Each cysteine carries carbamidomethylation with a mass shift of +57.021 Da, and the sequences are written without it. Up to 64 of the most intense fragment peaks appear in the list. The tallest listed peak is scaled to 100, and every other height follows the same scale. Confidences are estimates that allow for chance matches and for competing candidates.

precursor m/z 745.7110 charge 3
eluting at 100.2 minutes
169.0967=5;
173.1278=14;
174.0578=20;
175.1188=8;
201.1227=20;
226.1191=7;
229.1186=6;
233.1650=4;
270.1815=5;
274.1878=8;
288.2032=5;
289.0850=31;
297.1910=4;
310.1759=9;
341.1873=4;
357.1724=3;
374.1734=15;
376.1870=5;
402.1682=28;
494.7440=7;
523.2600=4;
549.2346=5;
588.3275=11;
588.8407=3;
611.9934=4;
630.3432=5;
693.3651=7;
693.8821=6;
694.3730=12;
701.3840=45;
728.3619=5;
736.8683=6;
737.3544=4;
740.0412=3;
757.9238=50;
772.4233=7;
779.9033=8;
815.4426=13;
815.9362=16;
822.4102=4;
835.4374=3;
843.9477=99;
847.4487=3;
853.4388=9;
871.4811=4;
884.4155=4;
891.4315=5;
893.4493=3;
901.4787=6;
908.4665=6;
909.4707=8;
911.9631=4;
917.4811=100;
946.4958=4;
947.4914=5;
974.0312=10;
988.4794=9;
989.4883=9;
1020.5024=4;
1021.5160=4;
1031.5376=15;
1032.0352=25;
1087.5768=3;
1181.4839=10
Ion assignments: 701.3840 y13^2; 757.9238 y14^2 +L; 815.4426 y15^2 +D; 843.9477 y16^2 +G; 917.4811 y17^2 +F; 611.9934 y17^3; 974.0312 y18^2 +L; 1031.5376 y19^2 +D; 174.0578 b1 +[Acetyl]-M; 289.0850 b2 +D; 402.1682 b3 +L; 549.2346 b4 +F; 835.4374 y16-NH3^2; 374.1734 a3; 740.0412 precursor-NH3^3; 169.0967 AP internal; 201.1227 DL-CO internal; 226.1191 PAG internal; 229.1186 DL internal; 376.1870 DLF internal; 1032.0352 y19^2 iso1
Candidate: [Acetyl]-MDLFGDLPEPERAPRPPAGK
Assignment confidence: probable
Precursor mass error: -1.9 ppm
Species: Cricetulus griseus

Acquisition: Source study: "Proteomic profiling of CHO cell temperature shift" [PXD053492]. Biological source: Cricetulus griseus. The sample: strain: CHO-K1 (monoclonal antibody producing); material: cells; medium: SFM-II; treatment: 37 °C (no shift). enzyme=trypsin. Spectra from Orbitrap Eclipse, fragmentation method HCD.